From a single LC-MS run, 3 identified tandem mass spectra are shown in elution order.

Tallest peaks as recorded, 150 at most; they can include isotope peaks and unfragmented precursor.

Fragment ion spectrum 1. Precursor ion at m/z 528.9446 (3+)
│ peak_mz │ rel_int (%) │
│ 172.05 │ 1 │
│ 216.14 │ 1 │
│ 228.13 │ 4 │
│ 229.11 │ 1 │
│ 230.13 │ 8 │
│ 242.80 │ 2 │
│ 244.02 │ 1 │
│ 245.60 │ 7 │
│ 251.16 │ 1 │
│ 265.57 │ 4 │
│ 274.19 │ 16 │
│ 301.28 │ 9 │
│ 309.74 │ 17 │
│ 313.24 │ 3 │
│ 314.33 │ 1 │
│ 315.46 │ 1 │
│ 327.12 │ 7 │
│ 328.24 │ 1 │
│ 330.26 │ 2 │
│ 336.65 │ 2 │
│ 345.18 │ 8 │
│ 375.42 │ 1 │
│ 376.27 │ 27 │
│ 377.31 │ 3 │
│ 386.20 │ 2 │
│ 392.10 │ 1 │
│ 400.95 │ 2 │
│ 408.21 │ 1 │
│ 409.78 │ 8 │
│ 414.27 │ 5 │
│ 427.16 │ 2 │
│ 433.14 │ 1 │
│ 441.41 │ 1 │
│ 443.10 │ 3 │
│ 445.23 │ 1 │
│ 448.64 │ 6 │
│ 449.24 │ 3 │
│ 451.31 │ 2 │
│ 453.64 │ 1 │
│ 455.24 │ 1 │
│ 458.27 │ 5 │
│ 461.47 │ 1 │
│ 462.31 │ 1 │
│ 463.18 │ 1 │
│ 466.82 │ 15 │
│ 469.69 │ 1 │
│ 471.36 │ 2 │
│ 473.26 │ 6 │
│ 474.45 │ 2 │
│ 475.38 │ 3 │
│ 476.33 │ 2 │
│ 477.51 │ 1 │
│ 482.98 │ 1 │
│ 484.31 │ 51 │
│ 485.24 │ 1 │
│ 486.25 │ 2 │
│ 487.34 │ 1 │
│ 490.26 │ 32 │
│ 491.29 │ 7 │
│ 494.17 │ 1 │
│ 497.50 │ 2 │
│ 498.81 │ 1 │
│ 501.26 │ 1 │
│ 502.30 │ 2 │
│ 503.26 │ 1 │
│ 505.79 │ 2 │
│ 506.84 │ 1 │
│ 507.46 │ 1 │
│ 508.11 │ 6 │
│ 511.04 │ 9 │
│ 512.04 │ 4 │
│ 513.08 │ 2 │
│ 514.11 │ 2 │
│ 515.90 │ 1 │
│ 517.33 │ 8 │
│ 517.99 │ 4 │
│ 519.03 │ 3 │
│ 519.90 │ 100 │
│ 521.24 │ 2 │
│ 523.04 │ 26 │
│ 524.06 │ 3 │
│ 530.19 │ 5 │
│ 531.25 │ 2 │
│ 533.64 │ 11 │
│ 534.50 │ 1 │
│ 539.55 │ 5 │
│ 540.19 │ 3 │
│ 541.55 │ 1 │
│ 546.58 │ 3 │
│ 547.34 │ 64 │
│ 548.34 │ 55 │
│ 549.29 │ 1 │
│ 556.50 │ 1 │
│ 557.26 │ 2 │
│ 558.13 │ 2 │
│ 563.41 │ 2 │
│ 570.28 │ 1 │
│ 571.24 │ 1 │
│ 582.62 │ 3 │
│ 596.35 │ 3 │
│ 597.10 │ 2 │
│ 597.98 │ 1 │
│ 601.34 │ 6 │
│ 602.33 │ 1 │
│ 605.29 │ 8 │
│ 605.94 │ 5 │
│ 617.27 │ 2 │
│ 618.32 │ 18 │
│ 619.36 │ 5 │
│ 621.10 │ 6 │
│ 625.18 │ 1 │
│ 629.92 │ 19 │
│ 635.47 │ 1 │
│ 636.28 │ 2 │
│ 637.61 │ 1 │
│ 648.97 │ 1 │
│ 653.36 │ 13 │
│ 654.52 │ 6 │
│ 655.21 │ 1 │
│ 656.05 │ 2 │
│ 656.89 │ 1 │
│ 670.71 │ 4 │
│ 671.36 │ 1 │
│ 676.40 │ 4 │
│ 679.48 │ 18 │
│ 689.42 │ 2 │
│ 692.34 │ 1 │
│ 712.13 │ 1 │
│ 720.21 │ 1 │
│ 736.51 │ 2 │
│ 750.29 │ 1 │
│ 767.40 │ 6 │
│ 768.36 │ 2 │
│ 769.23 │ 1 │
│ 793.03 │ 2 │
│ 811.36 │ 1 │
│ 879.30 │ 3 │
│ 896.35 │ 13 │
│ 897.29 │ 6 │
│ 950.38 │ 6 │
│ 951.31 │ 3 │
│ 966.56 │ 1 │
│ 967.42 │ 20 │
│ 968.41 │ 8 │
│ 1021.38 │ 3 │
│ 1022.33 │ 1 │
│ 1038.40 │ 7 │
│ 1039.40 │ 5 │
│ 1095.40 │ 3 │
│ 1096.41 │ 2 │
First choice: INVYYNEAAGNK[TMT6plex]
Estimated confidence: 0.99
Calculated monoisotopic mass: 1583.8147 Da
Error: -1.7 ppm
Observed mass: 1583.812 Da
Interpreted peaks: 376.27 -> y1, 547.34 -> y3, 274.19 -> y3++, 618.32 -> y4, 309.74 -> y4++, 689.42 -> y5, 345.18 -> y5++, 409.78 -> y6++, 466.82 -> y7++, 629.92 -> y9++, 679.48 -> y10++, 228.13 -> b2, 653.36 -> b5, 767.40 -> b6, 896.35 -> b7, 967.42 -> b8, 484.31 -> b8++, 1038.40 -> b9, 519.90 -> b9++, 605.29 -> b11++, 601.34 -> y4-NH3, 950.38 -> b8-NH3, 490.26 -> y2 or b4, 523.04 -> p-H2O+++, 377.31 -> y1 isotope, 602.33 -> y4-NH3 isotope, 619.36 -> y4 isotope, 654.52 -> b5 isotope, 768.36 -> b6 isotope, 897.29 -> b7 isotope, 951.31 -> b8-NH3 isotope, 968.41 -> b8 isotope, 1039.40 -> b9 isotope

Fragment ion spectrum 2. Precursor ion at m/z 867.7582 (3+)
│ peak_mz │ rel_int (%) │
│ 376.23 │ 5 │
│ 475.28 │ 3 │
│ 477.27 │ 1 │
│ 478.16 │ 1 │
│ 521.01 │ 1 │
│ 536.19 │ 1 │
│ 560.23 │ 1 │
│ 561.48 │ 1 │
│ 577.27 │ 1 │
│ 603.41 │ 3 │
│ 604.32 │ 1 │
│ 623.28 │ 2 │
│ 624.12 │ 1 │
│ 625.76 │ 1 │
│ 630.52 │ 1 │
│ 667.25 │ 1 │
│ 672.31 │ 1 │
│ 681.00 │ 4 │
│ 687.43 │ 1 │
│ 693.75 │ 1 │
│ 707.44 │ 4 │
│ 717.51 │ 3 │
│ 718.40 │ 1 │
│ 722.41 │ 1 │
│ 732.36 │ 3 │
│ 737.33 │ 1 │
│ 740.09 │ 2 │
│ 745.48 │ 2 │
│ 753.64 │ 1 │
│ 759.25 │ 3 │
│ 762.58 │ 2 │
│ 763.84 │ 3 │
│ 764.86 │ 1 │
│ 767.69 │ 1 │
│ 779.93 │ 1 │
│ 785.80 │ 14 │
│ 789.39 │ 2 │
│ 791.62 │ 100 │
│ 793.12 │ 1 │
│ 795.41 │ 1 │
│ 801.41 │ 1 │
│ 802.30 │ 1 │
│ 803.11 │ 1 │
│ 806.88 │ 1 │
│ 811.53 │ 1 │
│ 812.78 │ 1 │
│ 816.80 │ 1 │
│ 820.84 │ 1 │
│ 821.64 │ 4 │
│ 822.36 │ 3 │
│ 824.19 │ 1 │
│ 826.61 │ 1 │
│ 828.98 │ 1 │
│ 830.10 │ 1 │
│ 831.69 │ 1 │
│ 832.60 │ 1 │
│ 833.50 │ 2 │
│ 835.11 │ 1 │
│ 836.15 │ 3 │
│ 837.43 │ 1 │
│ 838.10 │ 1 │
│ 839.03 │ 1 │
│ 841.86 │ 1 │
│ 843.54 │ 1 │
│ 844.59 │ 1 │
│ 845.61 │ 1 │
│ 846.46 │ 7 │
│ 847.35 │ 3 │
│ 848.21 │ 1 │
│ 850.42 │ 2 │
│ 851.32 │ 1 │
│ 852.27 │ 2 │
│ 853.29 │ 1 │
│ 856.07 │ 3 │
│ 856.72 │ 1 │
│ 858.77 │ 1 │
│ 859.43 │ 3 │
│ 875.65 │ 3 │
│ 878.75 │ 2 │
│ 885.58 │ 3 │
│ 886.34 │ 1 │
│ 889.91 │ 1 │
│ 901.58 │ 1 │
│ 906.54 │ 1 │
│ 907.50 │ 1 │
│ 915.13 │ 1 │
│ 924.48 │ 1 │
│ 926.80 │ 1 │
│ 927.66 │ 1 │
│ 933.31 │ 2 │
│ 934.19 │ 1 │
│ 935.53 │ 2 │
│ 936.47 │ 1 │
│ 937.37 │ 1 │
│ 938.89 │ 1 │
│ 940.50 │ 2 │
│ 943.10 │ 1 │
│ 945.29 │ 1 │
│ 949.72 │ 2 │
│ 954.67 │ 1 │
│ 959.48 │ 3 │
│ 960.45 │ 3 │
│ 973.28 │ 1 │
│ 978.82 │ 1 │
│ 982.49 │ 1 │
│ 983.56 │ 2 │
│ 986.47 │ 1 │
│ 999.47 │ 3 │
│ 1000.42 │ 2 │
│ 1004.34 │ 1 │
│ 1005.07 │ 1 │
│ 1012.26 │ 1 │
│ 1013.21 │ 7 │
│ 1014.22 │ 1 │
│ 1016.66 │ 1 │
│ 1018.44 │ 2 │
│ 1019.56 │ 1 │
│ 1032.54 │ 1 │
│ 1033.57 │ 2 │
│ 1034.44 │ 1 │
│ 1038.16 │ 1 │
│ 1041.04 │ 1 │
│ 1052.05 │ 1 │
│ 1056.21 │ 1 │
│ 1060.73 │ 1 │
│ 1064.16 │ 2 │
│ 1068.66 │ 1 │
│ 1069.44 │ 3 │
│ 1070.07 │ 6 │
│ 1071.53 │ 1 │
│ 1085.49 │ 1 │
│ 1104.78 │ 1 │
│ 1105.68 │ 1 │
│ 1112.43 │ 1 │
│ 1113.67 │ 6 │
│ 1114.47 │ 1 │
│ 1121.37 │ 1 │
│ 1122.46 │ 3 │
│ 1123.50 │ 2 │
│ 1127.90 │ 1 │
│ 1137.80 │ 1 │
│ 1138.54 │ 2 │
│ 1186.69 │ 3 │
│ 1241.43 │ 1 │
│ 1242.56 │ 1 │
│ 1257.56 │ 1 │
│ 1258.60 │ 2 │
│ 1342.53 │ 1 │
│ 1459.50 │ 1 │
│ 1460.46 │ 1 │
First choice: NDPHLC[Carbamidomethyl]DFIETHYLNEQVK[TMT6plex]
Estimated confidence: 0.99
Calculated monoisotopic mass: 2600.2532 Da
Error: -0.2 ppm
Observed mass: 2600.253 Da
Interpreted peaks: 376.23 -> y1, 475.28 -> y2, 603.41 -> y3, 732.36 -> y4, 846.46 -> y5, 959.48 -> y6, 1122.46 -> y7, 681.00 -> y9++, 745.48 -> y10++, 875.65 -> y12++, 1069.44 -> y15++, 1186.69 -> y17++, 791.62 -> y17+++, 999.47 -> b8, 1113.67 -> b18++, 785.80 -> y17-NH3+++ or y17-H2O+++, 604.32 -> y3 isotope, 847.35 -> y5 isotope, 1000.42 -> b8 isotope, 1123.50 -> y7 isotope

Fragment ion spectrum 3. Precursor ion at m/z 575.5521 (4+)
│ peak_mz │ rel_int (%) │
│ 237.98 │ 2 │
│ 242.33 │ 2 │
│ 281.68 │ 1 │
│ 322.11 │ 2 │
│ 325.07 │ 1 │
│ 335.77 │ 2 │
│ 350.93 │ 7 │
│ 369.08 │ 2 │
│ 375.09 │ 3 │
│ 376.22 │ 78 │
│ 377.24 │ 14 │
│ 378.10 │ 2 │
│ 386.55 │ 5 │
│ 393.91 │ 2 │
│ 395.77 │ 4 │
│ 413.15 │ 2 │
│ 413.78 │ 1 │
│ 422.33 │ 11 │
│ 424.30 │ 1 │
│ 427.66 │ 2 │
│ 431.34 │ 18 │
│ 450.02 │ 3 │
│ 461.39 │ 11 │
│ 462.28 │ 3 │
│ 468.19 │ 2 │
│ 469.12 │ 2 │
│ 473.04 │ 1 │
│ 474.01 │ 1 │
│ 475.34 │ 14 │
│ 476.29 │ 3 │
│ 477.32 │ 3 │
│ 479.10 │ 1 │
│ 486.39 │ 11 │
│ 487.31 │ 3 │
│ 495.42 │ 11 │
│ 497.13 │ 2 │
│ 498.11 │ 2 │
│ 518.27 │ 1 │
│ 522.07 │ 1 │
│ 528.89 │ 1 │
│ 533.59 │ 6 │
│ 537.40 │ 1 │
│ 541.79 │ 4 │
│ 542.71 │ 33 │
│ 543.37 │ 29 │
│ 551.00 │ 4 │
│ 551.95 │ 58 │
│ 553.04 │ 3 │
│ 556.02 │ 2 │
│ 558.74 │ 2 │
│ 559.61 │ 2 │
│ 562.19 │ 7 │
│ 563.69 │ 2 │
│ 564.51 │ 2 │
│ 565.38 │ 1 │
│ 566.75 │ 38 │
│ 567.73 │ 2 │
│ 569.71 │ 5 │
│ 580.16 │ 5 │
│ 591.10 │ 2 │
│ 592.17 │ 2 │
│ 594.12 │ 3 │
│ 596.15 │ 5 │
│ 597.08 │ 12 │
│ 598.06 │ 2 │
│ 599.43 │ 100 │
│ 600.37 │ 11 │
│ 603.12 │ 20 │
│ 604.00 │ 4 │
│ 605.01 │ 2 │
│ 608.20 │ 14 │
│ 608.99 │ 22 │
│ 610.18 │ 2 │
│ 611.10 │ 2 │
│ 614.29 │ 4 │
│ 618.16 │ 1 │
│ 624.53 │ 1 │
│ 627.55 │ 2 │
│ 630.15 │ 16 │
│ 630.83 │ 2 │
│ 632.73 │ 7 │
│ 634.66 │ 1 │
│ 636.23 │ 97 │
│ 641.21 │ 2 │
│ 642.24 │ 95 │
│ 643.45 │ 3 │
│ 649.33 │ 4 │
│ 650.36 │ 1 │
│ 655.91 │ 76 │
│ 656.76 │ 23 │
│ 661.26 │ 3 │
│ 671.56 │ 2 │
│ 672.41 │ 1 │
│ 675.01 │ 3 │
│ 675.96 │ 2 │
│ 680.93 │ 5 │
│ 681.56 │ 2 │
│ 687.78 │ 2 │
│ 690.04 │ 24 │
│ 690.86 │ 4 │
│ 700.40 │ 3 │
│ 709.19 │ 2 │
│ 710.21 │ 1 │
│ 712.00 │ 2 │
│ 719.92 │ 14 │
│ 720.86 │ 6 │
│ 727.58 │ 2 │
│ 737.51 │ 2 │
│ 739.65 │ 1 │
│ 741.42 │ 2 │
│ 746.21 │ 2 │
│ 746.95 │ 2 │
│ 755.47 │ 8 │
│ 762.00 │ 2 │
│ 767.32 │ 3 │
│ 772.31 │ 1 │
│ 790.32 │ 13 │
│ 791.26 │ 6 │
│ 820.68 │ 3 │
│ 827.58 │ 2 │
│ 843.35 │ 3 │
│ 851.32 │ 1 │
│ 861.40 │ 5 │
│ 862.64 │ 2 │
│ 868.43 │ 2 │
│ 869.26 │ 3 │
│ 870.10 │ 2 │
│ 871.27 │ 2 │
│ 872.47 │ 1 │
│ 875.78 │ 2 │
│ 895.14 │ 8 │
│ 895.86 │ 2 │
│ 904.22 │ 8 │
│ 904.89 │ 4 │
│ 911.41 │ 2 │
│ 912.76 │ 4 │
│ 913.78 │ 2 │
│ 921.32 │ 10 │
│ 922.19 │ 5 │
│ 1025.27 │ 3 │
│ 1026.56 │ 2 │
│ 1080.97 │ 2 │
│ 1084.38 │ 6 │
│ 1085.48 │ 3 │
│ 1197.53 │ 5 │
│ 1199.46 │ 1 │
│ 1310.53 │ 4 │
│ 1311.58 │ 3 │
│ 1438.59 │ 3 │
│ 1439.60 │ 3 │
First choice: [TMT6plex]-GGETSEMYLIQPDSSVK[TMT6plex]
Estimated confidence: 0.99
Calculated monoisotopic mass: 2298.1819 Da
Error: -1.1 ppm
Observed mass: 2298.179 Da
Interpreted peaks: 376.22 -> y1, 475.34 -> y2, 562.19 -> y3, 649.33 -> y4, 861.40 -> y6, 431.34 -> y6++, 495.42 -> y7++, 551.95 -> y8++, 608.20 -> y9++, 690.04 -> y10++, 755.47 -> y11++, 661.26 -> b5, 790.32 -> b6, 921.32 -> b7, 461.39 -> b7++, 1084.38 -> b8, 542.71 -> b8++, 1197.53 -> b9, 599.43 -> b9++, 1310.53 -> b10, 655.91 -> b10++, 1438.59 -> b11, 719.92 -> b11++, 377.24 -> y1 isotope, 476.29 -> y2 isotope, 650.36 -> y4 isotope, 791.26 -> b6 isotope, 922.19 -> b7 isotope, 1085.48 -> b8 isotope, 1311.58 -> b10 isotope, 1439.60 -> b11 isotope

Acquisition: Species of origin: Homo sapiens. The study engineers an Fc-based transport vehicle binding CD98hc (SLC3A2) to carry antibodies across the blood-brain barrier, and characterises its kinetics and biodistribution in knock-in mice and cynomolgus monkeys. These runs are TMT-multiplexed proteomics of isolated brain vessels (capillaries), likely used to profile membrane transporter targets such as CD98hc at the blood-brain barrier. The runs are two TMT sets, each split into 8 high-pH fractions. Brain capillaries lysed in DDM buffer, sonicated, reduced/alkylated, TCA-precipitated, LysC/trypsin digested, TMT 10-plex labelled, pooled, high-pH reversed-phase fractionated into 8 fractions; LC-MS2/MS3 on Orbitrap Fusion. Digestion protease: trypsin. Instrument: Orbitrap Fusion (fragmentation by CID). The fragment scans are low resolution (about ±0.5 m/z).